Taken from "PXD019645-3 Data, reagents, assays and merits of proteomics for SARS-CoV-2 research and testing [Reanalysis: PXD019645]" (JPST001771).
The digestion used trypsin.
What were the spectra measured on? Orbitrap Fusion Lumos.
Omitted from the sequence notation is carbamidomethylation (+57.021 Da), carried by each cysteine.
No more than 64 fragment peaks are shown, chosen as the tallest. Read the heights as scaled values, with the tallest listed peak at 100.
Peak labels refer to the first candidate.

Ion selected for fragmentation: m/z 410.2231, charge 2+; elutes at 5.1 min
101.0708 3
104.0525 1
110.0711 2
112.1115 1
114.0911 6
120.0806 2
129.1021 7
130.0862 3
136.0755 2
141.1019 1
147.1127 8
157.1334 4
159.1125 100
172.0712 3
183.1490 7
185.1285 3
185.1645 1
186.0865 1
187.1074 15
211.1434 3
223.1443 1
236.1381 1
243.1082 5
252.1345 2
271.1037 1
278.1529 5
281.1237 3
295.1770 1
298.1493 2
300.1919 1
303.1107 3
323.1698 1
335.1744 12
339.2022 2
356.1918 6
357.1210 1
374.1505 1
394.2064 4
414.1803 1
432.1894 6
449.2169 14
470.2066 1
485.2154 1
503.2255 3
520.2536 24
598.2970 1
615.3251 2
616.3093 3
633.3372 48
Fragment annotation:
- 147.1127: y1 +K
- 278.1529: y2 +M
- 335.1744: y3 +G
- 449.2169: y4 +N
- 520.2536: y5 +A
- 633.3372: y6 +L
- 187.1074: b2 +SV
- 300.1919: b3 +L
- 129.1021: y1-H2O
- 130.0862: y1-NH3
- 432.1894: y4-NH3
- 503.2255: y5-NH3
- 616.3093: y6-NH3
- 159.1125: a2
- 157.1334: LA-CO internal
- 172.0712: NG internal
- 185.1285: LA internal
- 186.0865: AN internal
- 243.1082: ANG internal
- 303.1107: NGM internal
- 356.1918: LANG internal
- 374.1505: ANGM internal
- 104.0525: imm. M
Possible identities:
  SVLANGMK, probability 0.99
PTMs: none
Theoretical neutral mass: 818.4320 Da
Mass error: -0.5 ppm
Intensity explained: 83%
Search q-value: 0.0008
Observed mass: 818.432 Da
Residues the ladder does not order: S1-V2